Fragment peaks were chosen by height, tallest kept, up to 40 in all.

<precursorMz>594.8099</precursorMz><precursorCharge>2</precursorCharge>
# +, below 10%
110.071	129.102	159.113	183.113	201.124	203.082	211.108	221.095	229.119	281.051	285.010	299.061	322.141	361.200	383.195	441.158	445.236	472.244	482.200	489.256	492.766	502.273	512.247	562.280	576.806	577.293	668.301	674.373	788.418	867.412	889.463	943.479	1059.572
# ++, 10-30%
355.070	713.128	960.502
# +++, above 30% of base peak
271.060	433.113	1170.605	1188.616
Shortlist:
1. EVATNGKQRW (confident)
Theoretical neutral mass: 1187.6047 Da
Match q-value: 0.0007
Protein: Protein-arginine deiminase type-2 (PADI2, Q9Y2J8)
Position in protein: 60-69
Organism: Homo sapiens
Measured neutral mass: 1187.605 Da
Residues the ladder does not order: G6-K7
Assigned peaks: a2 = 201.124, b2-H2O = 211.108, b2 = 229.119, y2 = 361.200, b4-H2O = 383.195, y7 2+ = 445.236, y8-NH3 2+ = 472.244, y3 = 489.256, b9 2+ = 492.766, y5 = 674.373, y6 = 788.418, y7 = 889.463, y8-NH3 = 943.479, y8 = 960.502, y9 = 1059.572, parent = 1188.616

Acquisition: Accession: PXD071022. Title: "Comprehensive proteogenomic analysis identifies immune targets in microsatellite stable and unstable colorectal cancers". The sample under study is from Homo sapiens. Experimental condition: material: primary tumor tissue (large intestine); clinical group: colorectal adenocarcinoma; extract: HLA class I peptides (W6/32 immunoprecipitation). Sample preparation did not include digestion with a protease. Instrument for these spectra: Orbitrap Ascend.